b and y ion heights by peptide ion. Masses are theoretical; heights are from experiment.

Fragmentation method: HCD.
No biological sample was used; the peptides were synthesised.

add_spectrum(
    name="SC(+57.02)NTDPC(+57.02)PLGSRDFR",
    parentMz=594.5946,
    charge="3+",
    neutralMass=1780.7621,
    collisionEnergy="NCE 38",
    ms2=[(175.119, 150, "y1"), (248.070, 209, "b2"), (322.187, 999, "y2"), (362.113, 17, "b3"), (369.188, 7, "y6^2"), (437.214, 22, "y3"), (463.161, 13, "b4"), (474.257, 139, "y8^2"), (554.272, 68, "y9^2"), (602.798, 983, "y10^2"), (660.312, 23, "y11^2"), (710.836, 22, "y12^2"), (737.369, 18, "y6"), (767.857, 51, "y13^2"), (850.453, 7, "y7"), (947.506, 64, "y8"), (1107.536, 8, "y9"), (1204.589, 9, "y10")]
)

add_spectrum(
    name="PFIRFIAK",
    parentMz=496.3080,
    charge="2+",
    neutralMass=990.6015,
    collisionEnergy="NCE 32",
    ms2=[(147.113, 727, "y1"), (218.150, 532, "y2"), (245.128, 305, "b2"), (257.660, 48, "b4^2"), (331.195, 238, "b5^2"), (331.234, 33, "y3"), (358.213, 30, "b3"), (374.247, 225, "y6^2"), (387.737, 196, "b6^2"), (423.255, 138, "b7^2"), (447.782, 110, "y7^2"), (478.302, 55, "y4"), (514.314, 172, "b4"), (634.404, 211, "y5"), (661.382, 380, "b5"), (747.488, 999, "y6"), (774.466, 717, "b6"), (845.503, 990, "b7"), (894.556, 963, "y7")]
)

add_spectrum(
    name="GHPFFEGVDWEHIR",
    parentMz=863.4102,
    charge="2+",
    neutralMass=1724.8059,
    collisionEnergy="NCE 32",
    ms2=[(175.119, 109, "y1"), (195.088, 999, "b2"), (288.203, 41, "y2"), (292.140, 59, "b3"), (425.262, 136, "y3"), (439.209, 55, "b4"), (506.254, 23, "y8^2"), (554.305, 47, "y4"), (586.277, 37, "b5"), (644.309, 50, "y10^2"), (715.320, 21, "b6"), (717.844, 30, "y11^2"), (740.384, 411, "y5"), (766.370, 299, "y12^2"), (772.341, 15, "b7"), (855.411, 181, "y6"), (871.410, 14, "b8"), (954.479, 64, "y7"), (986.437, 15, "b9"), (1011.501, 347, "y8"), (1140.543, 252, "y9"), (1287.612, 353, "y10"), (1434.680, 140, "y11"), (1531.733, 590, "y12")]
)

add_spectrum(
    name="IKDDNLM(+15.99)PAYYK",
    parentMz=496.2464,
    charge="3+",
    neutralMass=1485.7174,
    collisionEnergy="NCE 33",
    ms2=[(147.113, 112, "y1"), (242.186, 35, "b2"), (293.645, 26, "b5^2"), (310.176, 230, "y2"), (321.168, 159, "y5^2"), (350.187, 33, "b6^2"), (357.213, 22, "b3"), (394.686, 26, "y6^2"), (423.705, 11, "b7^2"), (472.231, 31, "b8^2"), (472.240, 31, "b4"), (473.239, 208, "y3"), (544.277, 123, "y4"), (586.283, 292, "b5"), (641.329, 999, "y5"), (687.324, 15, "y11^2"), (699.367, 349, "b6"), (788.365, 61, "y6"), (846.403, 13, "b7")]
)

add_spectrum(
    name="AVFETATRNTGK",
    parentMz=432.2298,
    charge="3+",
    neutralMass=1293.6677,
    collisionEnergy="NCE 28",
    ms2=[(147.113, 42, "y1"), (171.113, 137, "b2"), (204.134, 38, "y2"), (305.182, 21, "y3"), (318.181, 9, "b3"), (338.690, 12, "y6^2"), (374.209, 23, "y7^2"), (419.225, 11, "y4"), (424.733, 258, "y8^2"), (447.224, 6, "b4"), (489.254, 246, "y9^2"), (562.788, 999, "y10^2"), (575.326, 26, "y5"), (612.323, 53, "y11^2"), (619.309, 9, "b6"), (676.374, 85, "y6"), (720.356, 26, "b7"), (747.411, 106, "y7"), (848.458, 355, "y8"), (977.501, 74, "y9")]
)

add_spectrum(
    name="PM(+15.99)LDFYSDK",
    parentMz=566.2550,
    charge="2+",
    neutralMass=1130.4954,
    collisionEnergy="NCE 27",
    ms2=[(147.113, 384, "y1"), (245.095, 890, "b2"), (262.140, 170, "y2"), (349.172, 269, "y3"), (358.180, 219, "b3"), (473.206, 242, "b4"), (512.235, 151, "y4"), (517.729, 79, "y8^2"), (620.275, 60, "b5"), (659.304, 338, "y5"), (774.330, 307, "y6"), (783.338, 111, "b6"), (887.415, 999, "y7"), (985.397, 145, "b8"), (1034.450, 341, "y8")]
)

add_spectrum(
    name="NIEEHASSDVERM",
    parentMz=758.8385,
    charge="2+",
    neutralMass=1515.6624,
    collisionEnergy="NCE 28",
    ms2=[(150.058, 30, "y1"), (228.134, 492, "b2"), (306.159, 116, "y2"), (357.177, 273, "b3"), (435.202, 84, "y3"), (486.219, 193, "b4"), (516.232, 570, "y9^2"), (534.270, 344, "y4"), (580.754, 260, "y10^2"), (606.262, 48, "b11^2"), (623.278, 384, "b5"), (645.275, 861, "y11^2"), (649.297, 108, "y5"), (684.313, 273, "b12^2"), (694.315, 387, "b6"), (701.817, 254, "y12^2"), (736.329, 218, "y6"), (781.348, 105, "b7"), (823.361, 779, "y7"), (894.399, 999, "y8"), (983.406, 152, "b9"), (1031.458, 665, "y9"), (1082.475, 48, "b10"), (1160.500, 412, "y10"), (1211.517, 40, "b11"), (1289.543, 467, "y11")]
)